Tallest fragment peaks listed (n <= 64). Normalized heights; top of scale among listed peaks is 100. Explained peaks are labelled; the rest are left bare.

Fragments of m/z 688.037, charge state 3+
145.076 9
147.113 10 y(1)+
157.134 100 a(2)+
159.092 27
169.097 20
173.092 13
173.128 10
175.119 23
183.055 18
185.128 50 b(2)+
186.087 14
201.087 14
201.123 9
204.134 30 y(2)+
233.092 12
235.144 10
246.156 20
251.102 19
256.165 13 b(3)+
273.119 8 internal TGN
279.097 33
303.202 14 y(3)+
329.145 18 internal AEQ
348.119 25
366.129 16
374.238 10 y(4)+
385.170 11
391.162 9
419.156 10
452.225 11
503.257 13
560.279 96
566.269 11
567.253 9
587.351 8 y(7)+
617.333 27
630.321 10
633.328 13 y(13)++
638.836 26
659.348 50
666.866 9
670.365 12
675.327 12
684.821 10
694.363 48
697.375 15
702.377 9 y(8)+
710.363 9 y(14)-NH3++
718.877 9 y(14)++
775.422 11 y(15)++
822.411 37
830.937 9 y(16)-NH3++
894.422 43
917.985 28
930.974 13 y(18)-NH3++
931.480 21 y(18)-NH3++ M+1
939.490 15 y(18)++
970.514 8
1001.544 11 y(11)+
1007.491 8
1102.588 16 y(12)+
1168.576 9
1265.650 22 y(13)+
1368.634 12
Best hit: AIAEQLK[+43.0058]YTGNKDAAAAVGK
Estimated probability: 90%
Runners-up: none close
Modifications: carbamylation on K7
Calculated monoisotopic mass: 2061.0855 Da
Share of listed intensity explained: 34%
Cleavages seen: 13 of 19
Observed mass: 2061.089 Da
Residues the ladder does not order: A1-I2, E4-Q5, G10-K12

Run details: The peptides come from proteins digested with trypsin. For these measurements the instrument was Q Exactive HF and fragmentation was done by HCD.